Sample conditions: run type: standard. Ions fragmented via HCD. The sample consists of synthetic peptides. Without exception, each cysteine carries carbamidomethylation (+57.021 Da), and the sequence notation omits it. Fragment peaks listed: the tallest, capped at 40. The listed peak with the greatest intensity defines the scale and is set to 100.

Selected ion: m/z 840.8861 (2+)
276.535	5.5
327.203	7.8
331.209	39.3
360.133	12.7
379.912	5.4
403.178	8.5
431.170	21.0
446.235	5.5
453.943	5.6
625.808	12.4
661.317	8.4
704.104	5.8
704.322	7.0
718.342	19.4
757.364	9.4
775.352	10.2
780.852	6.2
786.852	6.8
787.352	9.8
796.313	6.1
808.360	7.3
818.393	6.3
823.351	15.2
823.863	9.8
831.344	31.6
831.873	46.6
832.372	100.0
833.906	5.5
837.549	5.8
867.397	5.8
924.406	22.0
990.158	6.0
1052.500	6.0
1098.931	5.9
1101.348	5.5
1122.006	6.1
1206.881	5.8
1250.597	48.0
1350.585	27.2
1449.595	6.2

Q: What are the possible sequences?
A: MNNAPTKGYEEDVGR, probability 99%

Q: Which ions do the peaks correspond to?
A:
  832.372 prec-NH3²⁺
  1250.597 y11
  831.873 prec-H2O²⁺
  331.209 y3
  924.406 y8
  431.170 b4
  718.342 y13²⁺
  360.133 b3
  625.808 y11²⁺
  757.364 b7
  403.178 a4
  661.317 y12²⁺
  327.203 int(PTK)
  704.322 y6
  1052.500 y9
  446.235 y4